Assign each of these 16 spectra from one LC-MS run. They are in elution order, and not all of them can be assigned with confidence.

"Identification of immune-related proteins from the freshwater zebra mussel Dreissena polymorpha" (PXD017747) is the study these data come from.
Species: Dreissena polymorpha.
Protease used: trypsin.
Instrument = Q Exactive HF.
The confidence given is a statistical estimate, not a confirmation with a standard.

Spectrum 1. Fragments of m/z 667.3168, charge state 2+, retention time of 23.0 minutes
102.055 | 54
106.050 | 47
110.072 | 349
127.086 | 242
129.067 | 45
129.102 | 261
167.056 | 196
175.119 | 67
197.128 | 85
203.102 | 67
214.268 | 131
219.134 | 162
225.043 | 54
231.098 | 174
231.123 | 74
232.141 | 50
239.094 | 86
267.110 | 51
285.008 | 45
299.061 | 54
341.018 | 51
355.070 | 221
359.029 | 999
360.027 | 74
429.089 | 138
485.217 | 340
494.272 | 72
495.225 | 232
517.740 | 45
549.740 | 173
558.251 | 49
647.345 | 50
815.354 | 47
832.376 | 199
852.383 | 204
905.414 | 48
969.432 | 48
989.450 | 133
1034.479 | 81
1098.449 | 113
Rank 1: TELHENDGVYR isolated at M+1
ID confidence: almost certain, 99%
Assigned peaks:
175.119 y(1)+ +R
494.272 y(4)+ +GVY
852.383 y(7)+ +END
989.450 y(8)+ +H
495.225 y(8)++
231.098 b(2)+ +TE
203.102 a(2)+
102.055 imm. E
110.072 imm. H

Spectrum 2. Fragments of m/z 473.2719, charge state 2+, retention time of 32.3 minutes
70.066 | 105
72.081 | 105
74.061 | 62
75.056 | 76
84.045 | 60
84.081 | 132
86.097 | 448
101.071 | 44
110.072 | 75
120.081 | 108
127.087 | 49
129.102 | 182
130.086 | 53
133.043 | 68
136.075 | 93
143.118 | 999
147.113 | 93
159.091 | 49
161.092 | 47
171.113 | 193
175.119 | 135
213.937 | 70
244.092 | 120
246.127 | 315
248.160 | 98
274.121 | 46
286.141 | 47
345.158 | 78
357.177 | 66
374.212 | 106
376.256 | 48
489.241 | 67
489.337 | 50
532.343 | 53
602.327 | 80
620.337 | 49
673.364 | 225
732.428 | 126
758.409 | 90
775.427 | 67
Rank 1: GIDQLK(carb)TK
ID confidence: more likely than not, 70%
Assigned peaks:
147.113 y(1)+ +K
248.160 y(2)+ +T
532.343 y(4)+ +LK(carb)
775.427 y(6)+ +DQ
171.113 b(2)+ +GI
286.141 b(3)+ +D
129.102 y(1)-H2O+
130.086 y(1)-NH3+
758.409 y(6)-NH3+
143.118 a(2)+
244.092 internal-DQ
357.177 internal-IDQ
74.061 imm. T
84.045 imm. Q-NH3
84.081 imm. K-NH3
86.097 imm. L/I
101.071 imm. Q

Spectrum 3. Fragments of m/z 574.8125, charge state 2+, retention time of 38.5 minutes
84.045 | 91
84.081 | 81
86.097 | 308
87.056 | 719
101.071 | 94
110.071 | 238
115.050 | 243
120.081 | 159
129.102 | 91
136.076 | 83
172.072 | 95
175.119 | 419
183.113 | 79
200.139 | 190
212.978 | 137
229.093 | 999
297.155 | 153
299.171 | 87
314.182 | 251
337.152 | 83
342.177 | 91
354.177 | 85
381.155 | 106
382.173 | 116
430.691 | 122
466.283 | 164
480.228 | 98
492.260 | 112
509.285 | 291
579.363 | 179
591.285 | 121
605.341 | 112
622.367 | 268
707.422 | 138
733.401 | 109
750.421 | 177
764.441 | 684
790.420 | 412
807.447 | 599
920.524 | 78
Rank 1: GGNLGQIYK(carb)R
ID confidence: highly likely, 85%
Assigned peaks:
175.119 y(1)+ +R
509.285 y(3)+ +YK(carb)
622.367 y(4)+ +I
750.421 y(5)+ +Q
807.447 y(6)+ +G
920.524 y(7)+ +L
115.050 b(2)+ +GG
229.093 b(3)+ +N
342.177 b(4)+ +L
492.260 y(3)-NH3+
605.341 y(4)-NH3+
733.401 y(5)-NH3+
790.420 y(6)-NH3+
382.173 b(5)-NH3+
87.056 a(2)+
314.182 a(4)+
172.072 internal-GN
299.171 internal-LGQ
84.045 imm. Q-NH3
86.097 imm. L/I
101.071 imm. Q
136.076 imm. Y

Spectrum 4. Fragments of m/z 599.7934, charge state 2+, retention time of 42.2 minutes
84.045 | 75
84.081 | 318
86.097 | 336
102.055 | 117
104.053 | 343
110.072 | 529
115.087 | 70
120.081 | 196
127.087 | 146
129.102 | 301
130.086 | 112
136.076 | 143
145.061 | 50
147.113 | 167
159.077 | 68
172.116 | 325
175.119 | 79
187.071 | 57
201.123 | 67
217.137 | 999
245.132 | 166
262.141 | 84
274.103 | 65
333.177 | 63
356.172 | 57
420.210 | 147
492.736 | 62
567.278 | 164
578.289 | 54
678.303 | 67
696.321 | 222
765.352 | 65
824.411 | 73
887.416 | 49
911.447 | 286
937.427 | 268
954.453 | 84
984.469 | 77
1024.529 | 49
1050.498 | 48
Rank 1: MLSK(carb)EFSADK
ID confidence: about even, 60%
Alternatives: (carb)-MLSKEFSADK - less likely, 30%
Positional isomers that this scan does not fully resolve.
Assigned peaks, taking the likeliest candidate:
147.113 y(1)+ +K
262.141 y(2)+ +D
333.177 y(3)+ +A
420.210 y(4)+ +S
567.278 y(5)+ +F
696.321 y(6)+ +E
954.453 y(8)+ +SK(carb)
245.132 b(2)+ +ML
129.102 y(1)-H2O+
130.086 y(1)-NH3+
217.137 a(2)+
159.077 internal-SA
187.071 internal-AD
201.123 internal-LS
274.103 internal-SAD
84.045 imm. E-H2O
84.081 imm. K-NH3
86.097 imm. L/I
102.055 imm. E
104.053 imm. M
120.081 imm. F

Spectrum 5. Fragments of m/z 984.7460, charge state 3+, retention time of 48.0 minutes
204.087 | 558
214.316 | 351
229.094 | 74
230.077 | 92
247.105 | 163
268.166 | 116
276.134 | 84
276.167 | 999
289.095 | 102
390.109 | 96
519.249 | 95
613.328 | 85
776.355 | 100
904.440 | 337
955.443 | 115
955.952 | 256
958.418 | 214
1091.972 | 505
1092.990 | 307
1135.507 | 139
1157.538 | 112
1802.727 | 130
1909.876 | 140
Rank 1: DGGC(cam)QYSPGLIC(cam)YC(cam)YHDKQEGADTR isolated at M+2
ID confidence: highly likely, 90%
Assigned peaks:
276.167 y(2)+ +TR
519.249 y(5)+ +GAD
776.355 y(7)+ +QE
904.440 y(8)+ +K
1802.727 y(14)+
958.418 y(15)++ +I
1091.972 y(18)++ +PGL
1135.507 y(19)++ +S
230.077 b(3)+ +DGG
390.109 b(4)+ +C(cam)
268.166 internal-PGL
289.095 internal-C(cam)Q

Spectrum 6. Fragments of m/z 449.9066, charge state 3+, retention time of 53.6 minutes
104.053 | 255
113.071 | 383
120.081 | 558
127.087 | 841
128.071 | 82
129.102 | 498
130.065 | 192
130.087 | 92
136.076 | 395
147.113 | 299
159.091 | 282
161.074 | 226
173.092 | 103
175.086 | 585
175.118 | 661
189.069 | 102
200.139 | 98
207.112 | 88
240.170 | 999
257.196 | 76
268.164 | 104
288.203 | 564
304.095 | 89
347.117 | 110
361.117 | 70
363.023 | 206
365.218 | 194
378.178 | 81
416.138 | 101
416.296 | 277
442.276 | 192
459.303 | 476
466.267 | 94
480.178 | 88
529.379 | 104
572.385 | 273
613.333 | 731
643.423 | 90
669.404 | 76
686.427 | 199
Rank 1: IGMGDTSNLK(carb)IR
ID confidence: about even, 40%
Assigned peaks:
175.118 y(1)+ +R
288.203 y(2)+ +I
459.303 y(3)+ +K(carb)
572.385 y(4)+ +L
686.427 y(5)+ +N
442.276 y(3)-NH3+
669.404 y(5)-NH3+
304.095 internal-MGD
361.117 internal-GMGD
104.053 imm. M

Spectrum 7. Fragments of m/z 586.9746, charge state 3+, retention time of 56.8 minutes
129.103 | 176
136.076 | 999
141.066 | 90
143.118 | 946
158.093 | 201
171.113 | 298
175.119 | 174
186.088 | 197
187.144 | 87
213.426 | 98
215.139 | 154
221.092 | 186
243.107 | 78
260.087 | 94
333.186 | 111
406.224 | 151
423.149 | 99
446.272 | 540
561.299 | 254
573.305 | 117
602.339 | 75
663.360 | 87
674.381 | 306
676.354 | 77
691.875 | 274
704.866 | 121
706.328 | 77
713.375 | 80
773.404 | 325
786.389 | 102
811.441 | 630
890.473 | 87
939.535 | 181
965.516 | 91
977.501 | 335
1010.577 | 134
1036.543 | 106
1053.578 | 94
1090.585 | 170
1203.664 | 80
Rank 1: unassigned

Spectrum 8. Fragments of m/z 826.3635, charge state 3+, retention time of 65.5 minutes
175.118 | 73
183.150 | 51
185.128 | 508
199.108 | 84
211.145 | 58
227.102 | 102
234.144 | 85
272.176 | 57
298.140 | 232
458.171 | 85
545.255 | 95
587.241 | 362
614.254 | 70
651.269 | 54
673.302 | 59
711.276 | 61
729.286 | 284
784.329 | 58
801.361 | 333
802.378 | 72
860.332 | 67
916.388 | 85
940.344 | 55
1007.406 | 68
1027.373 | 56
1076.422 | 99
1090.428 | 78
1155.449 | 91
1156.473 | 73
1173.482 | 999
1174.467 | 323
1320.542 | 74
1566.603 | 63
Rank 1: ALLPEAC(cam)GVDMFPC(cam)DGAQC(pam)HSK
ID confidence: more likely than not, 70%
Assigned peaks:
234.144 y(2)+ +SK
545.255 y(4)+ +C(pam)H
673.302 y(5)+ +Q
801.361 y(7)+ +GA
916.388 y(8)+ +D
1076.422 y(9)+ +C(cam)
1173.482 y(10)+ +P
587.241 y(10)++
1320.542 y(11)+ +F
1566.603 y(13)+ +DM
1090.428 y(19)++
185.128 b(2)+ +AL
784.329 y(7)-NH3+
1155.449 y(10)-H2O+
183.150 internal-LP-CO
199.108 internal-PE-CO
211.145 internal-LP
227.102 internal-PE
298.140 internal-PEA
458.171 internal-PEAC(cam)
614.254 internal-PEAC(cam)GV

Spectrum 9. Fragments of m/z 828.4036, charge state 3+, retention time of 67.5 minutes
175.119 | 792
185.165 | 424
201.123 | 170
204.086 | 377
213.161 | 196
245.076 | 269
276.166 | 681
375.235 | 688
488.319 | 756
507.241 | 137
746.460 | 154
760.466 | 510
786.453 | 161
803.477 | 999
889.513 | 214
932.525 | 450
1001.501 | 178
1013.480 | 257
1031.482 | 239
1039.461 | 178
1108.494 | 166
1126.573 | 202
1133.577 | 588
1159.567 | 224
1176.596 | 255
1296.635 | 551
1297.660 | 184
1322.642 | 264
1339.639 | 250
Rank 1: VLNGM(ox)EIGNSLYDEEGSK(carb)IVTR
ID confidence: highly likely, 90%
Assigned peaks:
175.119 y(1)+ +R
276.166 y(2)+ +T
375.235 y(3)+ +V
488.319 y(4)+ +I
746.460 y(6)+ +SK(carb)
803.477 y(7)+ +G
932.525 y(8)+ +E
1176.596 y(10)+ +DE
1339.639 y(11)+ +Y
213.161 b(2)+ +VL
1031.482 b(10)+
786.453 y(7)-NH3+
1159.567 y(10)-NH3+
1322.642 y(11)-NH3+
1013.480 b(10)-H2O+
1126.573 b(11)-H2O+
185.165 a(2)+
201.123 internal-SL
245.076 internal-DE

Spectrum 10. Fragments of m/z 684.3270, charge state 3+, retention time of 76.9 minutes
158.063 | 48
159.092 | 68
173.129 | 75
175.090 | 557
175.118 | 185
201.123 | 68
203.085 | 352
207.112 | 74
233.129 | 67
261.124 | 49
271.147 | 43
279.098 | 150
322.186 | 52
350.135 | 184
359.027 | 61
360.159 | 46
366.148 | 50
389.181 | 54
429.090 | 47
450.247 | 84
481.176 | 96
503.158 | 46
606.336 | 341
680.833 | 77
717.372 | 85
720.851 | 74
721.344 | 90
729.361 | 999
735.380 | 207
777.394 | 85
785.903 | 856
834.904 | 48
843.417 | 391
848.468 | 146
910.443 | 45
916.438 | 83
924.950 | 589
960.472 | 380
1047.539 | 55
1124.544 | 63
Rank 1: unknown

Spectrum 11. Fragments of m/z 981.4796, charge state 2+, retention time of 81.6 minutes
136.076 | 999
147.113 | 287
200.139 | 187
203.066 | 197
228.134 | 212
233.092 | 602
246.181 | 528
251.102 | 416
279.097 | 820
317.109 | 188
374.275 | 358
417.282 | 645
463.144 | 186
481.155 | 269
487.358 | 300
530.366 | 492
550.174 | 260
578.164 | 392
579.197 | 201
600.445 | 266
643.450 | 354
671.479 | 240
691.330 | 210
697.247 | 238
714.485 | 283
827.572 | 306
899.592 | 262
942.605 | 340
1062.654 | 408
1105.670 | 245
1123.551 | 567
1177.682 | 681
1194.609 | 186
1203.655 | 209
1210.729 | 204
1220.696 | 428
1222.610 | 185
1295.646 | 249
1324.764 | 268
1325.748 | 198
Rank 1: YDSDNFDYDLALLK(carb)VK
ID confidence: highly likely, 90%
Assigned peaks:
147.113 y(1)+ +K
246.181 y(2)+ +V
417.282 y(3)+ +K(carb)
530.366 y(4)+ +L
643.450 y(5)+ +L
714.485 y(6)+ +A
827.572 y(7)+ +L
942.605 y(8)+ +D
1105.670 y(9)+ +Y
1220.696 y(10)+ +D
279.097 b(2)+ +YD
481.155 b(4)+ +SD
1203.655 y(10)-NH3+
463.144 b(4)-H2O+
251.102 a(2)+
203.066 internal-DS
317.109 internal-SDN
136.076 imm. Y

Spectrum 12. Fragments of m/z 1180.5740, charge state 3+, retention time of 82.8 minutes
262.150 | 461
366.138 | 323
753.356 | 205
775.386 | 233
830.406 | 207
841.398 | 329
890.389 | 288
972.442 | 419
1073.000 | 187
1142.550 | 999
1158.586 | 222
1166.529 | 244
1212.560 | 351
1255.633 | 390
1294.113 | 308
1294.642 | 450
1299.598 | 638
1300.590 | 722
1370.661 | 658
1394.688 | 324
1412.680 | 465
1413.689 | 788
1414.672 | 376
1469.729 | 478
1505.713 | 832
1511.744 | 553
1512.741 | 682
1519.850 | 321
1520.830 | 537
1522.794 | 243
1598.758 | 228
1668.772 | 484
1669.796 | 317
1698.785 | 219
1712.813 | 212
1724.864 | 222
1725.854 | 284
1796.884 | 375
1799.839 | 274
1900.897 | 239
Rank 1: INSGGC(cam)YTVGGQ(deam)GLLFFVYPNKGNFEVWGDSR
ID confidence: about even, 40%
Alternatives: INSGGC(cam)YTVGGQGLLFFVYPNKGNFEVWGDSR isolated at M+1 - less likely, 20%
The 1 Da shift has two readings: isotope or deamidation.
Assigned peaks, taking the likeliest candidate:
262.150 y(2)+ +SR
1166.529 y(10)+
1505.713 y(13)+ +PNK
753.356 y(13)++
1668.772 y(14)+ +Y
1394.688 y(25)++

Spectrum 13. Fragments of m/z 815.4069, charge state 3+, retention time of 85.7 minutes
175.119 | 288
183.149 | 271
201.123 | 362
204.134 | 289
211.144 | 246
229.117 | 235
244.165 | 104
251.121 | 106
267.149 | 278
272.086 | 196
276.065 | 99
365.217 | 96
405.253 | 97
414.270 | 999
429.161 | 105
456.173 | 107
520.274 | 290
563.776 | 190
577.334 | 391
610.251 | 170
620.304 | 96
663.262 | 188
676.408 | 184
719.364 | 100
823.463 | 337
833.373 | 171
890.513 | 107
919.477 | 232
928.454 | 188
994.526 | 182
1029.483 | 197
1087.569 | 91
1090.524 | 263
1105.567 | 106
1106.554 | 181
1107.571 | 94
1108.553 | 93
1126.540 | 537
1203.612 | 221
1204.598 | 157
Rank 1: DC(cam)SFPLLKEIIPTDDYAVAFK isolated at M+2
ID confidence: highly likely, 90%
Assigned peaks:
365.217 y(3)+ +AFK
928.454 y(8)+
1029.483 y(9)+ +T
1126.540 y(10)+ +P
563.776 y(10)++
620.304 y(11)++ +I
276.065 b(2)+ +DC(cam)
833.373 b(7)+
1090.524 b(9)+ +KE
1203.612 b(10)+ +I
1108.553 y(10)-H2O+
429.161 internal-PTDD
663.262 internal-PTDDYA

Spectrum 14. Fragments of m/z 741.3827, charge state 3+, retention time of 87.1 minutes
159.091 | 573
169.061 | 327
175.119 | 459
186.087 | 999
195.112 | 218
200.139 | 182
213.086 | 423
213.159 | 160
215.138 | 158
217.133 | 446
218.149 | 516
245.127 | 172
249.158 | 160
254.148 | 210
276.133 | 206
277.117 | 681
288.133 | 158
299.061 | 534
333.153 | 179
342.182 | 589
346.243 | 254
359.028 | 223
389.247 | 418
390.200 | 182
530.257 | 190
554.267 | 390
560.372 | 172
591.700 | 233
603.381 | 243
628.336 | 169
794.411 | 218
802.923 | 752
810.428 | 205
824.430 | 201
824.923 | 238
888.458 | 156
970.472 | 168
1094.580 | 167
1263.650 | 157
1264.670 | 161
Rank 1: no confident match

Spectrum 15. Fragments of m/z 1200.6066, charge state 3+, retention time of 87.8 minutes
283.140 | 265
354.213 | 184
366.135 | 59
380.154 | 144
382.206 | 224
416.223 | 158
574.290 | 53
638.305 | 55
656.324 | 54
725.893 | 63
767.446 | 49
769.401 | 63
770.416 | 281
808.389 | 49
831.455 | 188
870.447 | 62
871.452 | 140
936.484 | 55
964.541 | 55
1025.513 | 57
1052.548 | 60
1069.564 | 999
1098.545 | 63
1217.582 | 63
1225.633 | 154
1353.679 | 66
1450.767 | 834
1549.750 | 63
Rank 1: AGPTDTLLTSEMINQMFGQIPQGVPTTPVGTPSGR isolated at M+1
ID confidence: highly likely, 85%
Assigned peaks:
416.223 y(4)+
574.290 y(6)+ +GT
770.416 y(8)+ +PV
871.452 y(9)+ +T
1069.564 y(11)+ +PT
1225.633 y(13)+ +GV
1450.767 y(15)+ +PQ
725.893 y(15)++
656.324 b(7)+
769.401 b(8)+ +L
870.447 b(9)+ +T
1217.582 b(12)+ +SEM
1052.548 y(11)-NH3+
638.305 b(7)-H2O+
283.140 internal-PQG
382.206 internal-PQGV

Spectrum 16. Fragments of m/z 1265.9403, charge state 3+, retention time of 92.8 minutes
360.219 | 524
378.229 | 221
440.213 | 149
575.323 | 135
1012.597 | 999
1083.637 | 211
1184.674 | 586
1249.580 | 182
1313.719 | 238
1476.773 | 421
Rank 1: APSAEIEMTAYVMMSMLTSSGGAYETAPIVQWLTR isolated at M+3
ID confidence: about even, 50%
Alternatives: APSAEVEMTAYVM(ox)MSMLTSSGGAYETAPIVQWLTR isolated at M+1 - less likely, 5%
Different peptides fit this precursor.
Assigned peaks, taking the likeliest candidate:
575.323 y(4)+
1012.597 y(8)+
1083.637 y(9)+ +A
1184.674 y(10)+ +T
1313.719 y(11)+ +E
1476.773 y(12)+ +Y